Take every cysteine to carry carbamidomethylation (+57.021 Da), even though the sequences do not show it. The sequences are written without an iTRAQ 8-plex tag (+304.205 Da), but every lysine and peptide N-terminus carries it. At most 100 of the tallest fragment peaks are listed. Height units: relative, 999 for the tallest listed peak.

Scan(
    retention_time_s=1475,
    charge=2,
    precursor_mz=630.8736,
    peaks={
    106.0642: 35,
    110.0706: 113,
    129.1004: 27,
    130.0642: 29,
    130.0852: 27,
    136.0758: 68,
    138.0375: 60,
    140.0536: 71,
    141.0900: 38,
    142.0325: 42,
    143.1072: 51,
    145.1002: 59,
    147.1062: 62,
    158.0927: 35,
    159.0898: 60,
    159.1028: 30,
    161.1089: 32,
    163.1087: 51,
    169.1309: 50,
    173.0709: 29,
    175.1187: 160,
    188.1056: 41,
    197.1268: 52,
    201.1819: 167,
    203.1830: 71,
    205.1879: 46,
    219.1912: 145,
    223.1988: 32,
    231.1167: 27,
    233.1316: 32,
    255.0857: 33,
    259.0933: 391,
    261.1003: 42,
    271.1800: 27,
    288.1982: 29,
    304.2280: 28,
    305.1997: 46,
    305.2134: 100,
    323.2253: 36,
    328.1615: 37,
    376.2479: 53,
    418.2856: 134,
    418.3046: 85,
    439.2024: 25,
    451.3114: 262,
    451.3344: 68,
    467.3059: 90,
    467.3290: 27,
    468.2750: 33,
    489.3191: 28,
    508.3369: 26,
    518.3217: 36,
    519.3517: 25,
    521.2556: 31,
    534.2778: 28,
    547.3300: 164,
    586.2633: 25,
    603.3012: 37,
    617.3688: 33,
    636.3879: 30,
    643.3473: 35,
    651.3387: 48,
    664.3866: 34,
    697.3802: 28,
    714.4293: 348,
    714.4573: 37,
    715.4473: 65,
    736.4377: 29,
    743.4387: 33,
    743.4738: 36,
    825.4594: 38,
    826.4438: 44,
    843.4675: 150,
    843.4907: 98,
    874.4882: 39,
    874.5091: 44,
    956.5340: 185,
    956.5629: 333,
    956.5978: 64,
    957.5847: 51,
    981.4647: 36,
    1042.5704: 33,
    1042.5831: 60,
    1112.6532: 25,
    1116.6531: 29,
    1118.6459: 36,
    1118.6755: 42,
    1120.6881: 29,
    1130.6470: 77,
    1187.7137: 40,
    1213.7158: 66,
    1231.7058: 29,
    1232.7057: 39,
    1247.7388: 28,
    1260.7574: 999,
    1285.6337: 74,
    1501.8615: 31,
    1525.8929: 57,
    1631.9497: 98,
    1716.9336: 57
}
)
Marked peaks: 175.1187 is y1 +R; 288.1982 is y2 +L; 518.3217 is y4 +MV; 617.3688 is y5 +V; 714.4293 is y6 +P; 843.4675 is y7 +E; 418.3046 is b1 +I; 547.3300 is b2 +E; 743.4738 is b4 +PV; 874.5091 is b5 +M; 158.0927 is y1-NH3; 271.1800 is y2-NH3; 825.4594 is y7-H2O; 826.4438 is y7-NH3; 519.3517 is a2; 1260.7574 is parent; 305.2134 is cleaved tag
Proposed peptide: IEPVMVLR (99%)
Elemental formula: C50[13C]7H101N14[15N]O14S | Theoretical neutral mass: 1259.7578 Da | Share of listed intensity explained: 32% | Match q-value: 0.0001 | Order not shown by the fragments: none

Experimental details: Source species: Arachis hypogaea. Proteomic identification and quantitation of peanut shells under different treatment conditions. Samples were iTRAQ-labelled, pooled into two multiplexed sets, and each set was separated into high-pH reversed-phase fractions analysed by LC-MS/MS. Conditions of this sample: run type: fraction series; material: shell; extract: high-pH reversed-phase peptide fraction; itraq channels: mixed treatment conditions. Peptides were generated by digestion with trypsin. Acquired on TripleTOF 5600.